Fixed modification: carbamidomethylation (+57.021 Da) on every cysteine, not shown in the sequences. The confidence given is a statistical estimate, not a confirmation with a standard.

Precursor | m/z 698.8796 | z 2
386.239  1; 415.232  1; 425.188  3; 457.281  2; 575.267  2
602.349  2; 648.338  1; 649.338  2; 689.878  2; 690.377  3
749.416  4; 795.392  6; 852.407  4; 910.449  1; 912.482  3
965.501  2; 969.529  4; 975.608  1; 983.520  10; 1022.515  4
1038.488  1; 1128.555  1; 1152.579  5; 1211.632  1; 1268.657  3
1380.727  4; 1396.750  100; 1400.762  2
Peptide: KGDIAYFNLEVK
How sure: very strong
Next best: n/a
Calculated monoisotopic mass: 1395.7398 Da; Precursor error: +3.5 ppm; Matched intensity: 80%; Bond coverage: 7 of 11; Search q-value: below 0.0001; Residues the ladder does not order: D3-I4, N8-L9, E10-K12
Annotation:
386.239  1 none; 415.232  1 none; 425.188  3 none; 457.281  2 none; 575.267  2 none
602.349  2 y5; 648.338  1 b6; 649.338  2 none; 689.878  2 precursor-H2O^2; 690.377  3 precursor-NH3^2
749.416  4 y6; 795.392  6 b7; 852.407  4 none; 910.449  1 none; 912.482  3 y7
965.501  2 y8-H2O; 969.529  4 none; 975.608  1 none; 983.520  10 y8; 1022.515  4 b9
1038.488  1 none; 1128.555  1 none; 1152.579  5 none; 1211.632  1 y10; 1268.657  3 y11
1380.727  4 none; 1396.750  100 precursor; 1400.762  2 none

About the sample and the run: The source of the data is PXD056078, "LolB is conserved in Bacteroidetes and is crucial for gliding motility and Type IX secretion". organism=Flavobacterium johnsoniae. Protease for the digest: trypsin. The measurements were made on timsTOF Pro.